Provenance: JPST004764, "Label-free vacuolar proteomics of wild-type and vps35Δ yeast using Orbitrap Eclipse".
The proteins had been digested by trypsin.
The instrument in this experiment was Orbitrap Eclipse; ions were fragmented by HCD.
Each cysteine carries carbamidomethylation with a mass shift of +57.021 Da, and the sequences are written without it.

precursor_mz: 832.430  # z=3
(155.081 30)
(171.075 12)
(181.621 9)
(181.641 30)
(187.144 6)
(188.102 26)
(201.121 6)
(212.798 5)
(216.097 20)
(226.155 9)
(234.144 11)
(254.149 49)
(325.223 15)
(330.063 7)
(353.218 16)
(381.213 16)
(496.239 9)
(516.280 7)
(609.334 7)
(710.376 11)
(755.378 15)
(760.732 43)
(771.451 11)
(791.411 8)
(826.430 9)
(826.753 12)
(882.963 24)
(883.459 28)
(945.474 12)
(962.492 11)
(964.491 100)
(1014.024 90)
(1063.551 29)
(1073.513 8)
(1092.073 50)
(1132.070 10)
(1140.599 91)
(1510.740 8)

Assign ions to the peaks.
y16(2+) (964.49), y20(2+) (1140.60), y17(2+) (1014.02), y19(2+) (1092.07), int. PGV (254.15), y20(3+) (760.73), int. PG (155.08), y18(2+) (1063.55), y15(2+) iso1 (883.46), a2 (188.10), y15(2+) (882.96), b2 (216.10), y3 (381.21), int. PGVV (353.22), y13(2+) (755.38), p-NH3(3+) (826.75), y6 (710.38), y2 (234.14), y20-NH3(2+) (1132.07), y4 (496.24), p-H2O(3+) (826.43), y9 (1073.51), int. PGVVY (516.28)

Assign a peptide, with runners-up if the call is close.
NTPGVVYVRPPIEEYATLDFSK
Probability correct: 99%
Runners-up: none close